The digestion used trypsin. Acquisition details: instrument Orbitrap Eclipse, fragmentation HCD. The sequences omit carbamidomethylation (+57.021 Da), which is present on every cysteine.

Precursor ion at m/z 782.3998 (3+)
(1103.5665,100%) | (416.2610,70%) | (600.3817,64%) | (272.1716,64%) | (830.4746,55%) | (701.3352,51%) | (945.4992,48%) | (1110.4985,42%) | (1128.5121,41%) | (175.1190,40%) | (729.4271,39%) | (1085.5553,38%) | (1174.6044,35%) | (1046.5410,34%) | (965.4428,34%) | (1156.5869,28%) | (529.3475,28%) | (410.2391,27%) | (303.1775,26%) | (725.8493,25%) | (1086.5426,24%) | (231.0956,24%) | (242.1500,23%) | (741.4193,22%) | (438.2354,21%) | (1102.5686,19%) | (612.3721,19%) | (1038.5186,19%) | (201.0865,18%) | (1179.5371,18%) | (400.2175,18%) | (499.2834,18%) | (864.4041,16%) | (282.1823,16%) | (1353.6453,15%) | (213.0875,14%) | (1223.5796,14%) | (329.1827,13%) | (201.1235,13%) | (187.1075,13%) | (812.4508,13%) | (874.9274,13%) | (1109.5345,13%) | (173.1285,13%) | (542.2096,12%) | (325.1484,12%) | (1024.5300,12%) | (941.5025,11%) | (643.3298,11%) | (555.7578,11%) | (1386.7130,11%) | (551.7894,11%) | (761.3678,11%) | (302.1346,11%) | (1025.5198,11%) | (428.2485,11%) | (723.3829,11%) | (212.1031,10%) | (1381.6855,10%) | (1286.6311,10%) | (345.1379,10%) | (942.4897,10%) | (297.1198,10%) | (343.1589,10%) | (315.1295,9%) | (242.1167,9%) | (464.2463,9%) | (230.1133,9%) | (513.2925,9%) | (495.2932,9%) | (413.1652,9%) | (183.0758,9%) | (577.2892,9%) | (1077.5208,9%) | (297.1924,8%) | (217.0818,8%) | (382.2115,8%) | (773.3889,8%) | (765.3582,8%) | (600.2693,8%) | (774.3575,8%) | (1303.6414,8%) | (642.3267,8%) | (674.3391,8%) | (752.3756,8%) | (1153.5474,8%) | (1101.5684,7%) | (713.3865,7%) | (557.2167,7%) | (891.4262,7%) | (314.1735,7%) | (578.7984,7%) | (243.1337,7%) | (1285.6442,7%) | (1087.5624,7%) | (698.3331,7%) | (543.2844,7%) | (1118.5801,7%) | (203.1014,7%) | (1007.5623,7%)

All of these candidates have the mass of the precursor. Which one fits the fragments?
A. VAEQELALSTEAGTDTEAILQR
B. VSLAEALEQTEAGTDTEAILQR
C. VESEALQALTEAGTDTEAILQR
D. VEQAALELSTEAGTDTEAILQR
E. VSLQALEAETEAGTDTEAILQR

E
Per candidate, the matched b and y ions number 13 for A, 14 for B, 13 for C, 13 for D and 19 for E.

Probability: 99%
Matched peaks: {"175.1190": "y1 +R", "303.1775": "y2 +Q", "416.2610": "y3 +L", "529.3475": "y4 +I", "600.3817": "y5 +A", "729.4271": "y6 +E", "830.4746": "y7 +T", "945.4992": "y8 +D", "1046.5410": "y9 +T", "1103.5665": "y10 +G", "1174.6044": "y11 +A", "1303.6414": "y12 +E", "187.1075": "b2 +VS", "428.2485": "b4 +LQ", "499.2834": "b5 +A", "612.3721": "b6 +L", "741.4193": "b7 +E", "812.4508": "b8 +A", "941.5025": "b9 +E", "464.2463": "y8-H2O++", "1085.5553": "y10-H2O", "1086.5426": "y10-NH3", "543.2844": "y10-H2O++", "1156.5869": "y11-H2O", "578.7984": "y11-H2O++", "1285.6442": "y12-H2O", "1286.6311": "y12-NH3", "643.3298": "y12-H2O++", "282.1823": "b3-H2O", "410.2391": "b4-H2O", "1024.5300": "b10-H2O", "1025.5198": "b10-NH3", "173.1285": "internal SL-CO", "183.0758": "internal EA-H2O", "201.0865": "internal EA", "201.1235": "internal SL", "203.1014": "internal ET-CO", "212.1031": "internal AGT-H2O", "213.0875": "internal ET-H2O", "217.0818": "internal TD", "230.1133": "internal AGT", "231.0956": "internal ET", "242.1500": "internal LQ", "243.1337": "internal LE", "302.1346": "internal AET", "314.1735": "internal ALE", "329.1827": "internal SLQ", "345.1379": "internal AGTD", "400.2175": "internal SLQA"}